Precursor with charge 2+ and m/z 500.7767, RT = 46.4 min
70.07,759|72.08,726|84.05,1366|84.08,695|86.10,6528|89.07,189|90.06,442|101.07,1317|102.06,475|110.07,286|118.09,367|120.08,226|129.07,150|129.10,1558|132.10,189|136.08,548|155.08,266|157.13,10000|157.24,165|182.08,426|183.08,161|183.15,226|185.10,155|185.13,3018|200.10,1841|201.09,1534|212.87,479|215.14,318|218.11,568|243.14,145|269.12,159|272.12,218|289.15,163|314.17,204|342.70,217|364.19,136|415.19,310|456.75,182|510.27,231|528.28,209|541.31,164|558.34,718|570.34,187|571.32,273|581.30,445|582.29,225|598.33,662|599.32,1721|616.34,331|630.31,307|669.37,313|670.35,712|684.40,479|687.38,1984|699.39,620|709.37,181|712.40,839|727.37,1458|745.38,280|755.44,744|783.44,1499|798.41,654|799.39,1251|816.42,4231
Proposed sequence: ALEERLAQA (0.99)
Modified residues: none; Mass error: +3.9 ppm; Bond coverage: 7 of 8; Neutral mass: 999.539 Da; Residues the ladder does not order: A1-L2
Assigned peaks:
imm. E-H2O 84.05
imm. L/I 86.10
y1 90.06
imm. Q 101.07
imm. E 102.06
a2 157.13
b2 185.13
y2-H2O 200.10
y2-NH3 201.09
LE-CO internal 215.14
y2 218.11
LE internal 243.14
y3-NH3 272.12
y3 289.15
b3 314.17
EER internal 415.19
y5-NH3 541.31
y5 558.34
a5 571.32
b5-H2O 581.30
b5-NH3 582.29
b5 599.32
y6-H2O 669.37
y6-NH3 670.35
a6 684.40
y6 687.38
b6 712.40
b7 783.44
y7-H2O 798.41
y7-NH3 799.39
y7 816.42

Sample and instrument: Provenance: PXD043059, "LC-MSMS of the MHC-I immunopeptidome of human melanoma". Sample origin: Homo sapiens. Conditions of this sample: extract: MHC class I immunoprecipitated peptides. The peptides went into the measurement without being digested by a protease. Mass spectrometer: orbitrap.